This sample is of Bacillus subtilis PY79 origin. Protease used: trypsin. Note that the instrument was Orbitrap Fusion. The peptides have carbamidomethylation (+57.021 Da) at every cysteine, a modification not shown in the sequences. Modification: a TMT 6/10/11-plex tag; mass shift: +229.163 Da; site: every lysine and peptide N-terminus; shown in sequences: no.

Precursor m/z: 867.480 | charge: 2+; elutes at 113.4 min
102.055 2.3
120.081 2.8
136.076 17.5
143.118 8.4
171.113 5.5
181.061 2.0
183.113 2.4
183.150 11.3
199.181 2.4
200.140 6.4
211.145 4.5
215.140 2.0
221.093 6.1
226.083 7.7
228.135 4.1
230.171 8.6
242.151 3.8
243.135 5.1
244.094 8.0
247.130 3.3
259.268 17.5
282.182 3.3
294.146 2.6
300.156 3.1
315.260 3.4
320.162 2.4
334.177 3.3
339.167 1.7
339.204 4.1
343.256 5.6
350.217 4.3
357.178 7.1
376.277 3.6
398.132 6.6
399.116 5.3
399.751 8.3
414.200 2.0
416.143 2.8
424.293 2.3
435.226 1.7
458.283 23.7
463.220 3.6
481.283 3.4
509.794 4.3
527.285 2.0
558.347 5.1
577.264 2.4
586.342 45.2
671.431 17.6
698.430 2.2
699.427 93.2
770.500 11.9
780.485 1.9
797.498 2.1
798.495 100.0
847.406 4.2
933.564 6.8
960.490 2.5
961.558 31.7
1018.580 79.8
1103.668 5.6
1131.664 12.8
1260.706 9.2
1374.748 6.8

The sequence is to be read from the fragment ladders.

The 2+ precursor at m/z 867.480 corresponds to a neutral mass of 1732.945 Da.

Reading the b ions from the N-terminus, with a proton (1.007) as the start:
b1 343.256: +342.249 = L/I with the terminal +229.16
b2 458.283: +115.027 = D
b3 586.342: +128.059 = Q
b4 699.427: +113.085 = L/I
b5 798.495: +99.068 = V
b6 961.558: +163.063 = Y
b7 1018.580: +57.022 = G
b8 1131.664: +113.084 = L/I
b9 1260.706: +129.042 = E
b10 1374.748: +114.042 = N
Gap from the last b ion to MH+ - H2O: 341.19 = a gap that this step does not resolve

The steps fix LDQLVYGLEN[341.19], where a mass stands for residues that they leave open. I and L are not distinguished.

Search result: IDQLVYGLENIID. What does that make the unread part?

- IID: calculated 341.195, observed 341.19
Peptide mass: 1732.945 Da (calculated).

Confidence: firm, 99%
Peak identities: [(102.055, "immonium E"), (136.076, "immonium Y"), (143.118, "int. GL-CO"), (171.113, "int. GL"), (200.140, "int. NI-CO"), (215.140, "int. LE-CO"), (221.093, "int. YG"), (228.135, "int. NI"), (230.171, "cleaved tag"), (242.151, "int. QL"), (243.135, "int. LE"), (244.094, "int. DQ"), (247.130, "y2"), (300.156, "int. GLE"), (315.260, "a1"), (320.162, "int. VYG"), (334.177, "int. YGL"), (343.256, "b1"), (357.178, "int. DQL"), (414.200, "int. GLEN"), (458.283, "b2"), (463.220, "int. YGLE"), (558.347, "a3"), (586.342, "b3"), (671.431, "a4"), (699.427, "b4"), (770.500, "a5"), (780.485, "b5-H2O"), (798.495, "b5"), (933.564, "a6"), (961.558, "b6"), (1018.580, "b7"), (1103.668, "a8"), (1131.664, "b8"), (1260.706, "b9"), (1374.748, "b10")]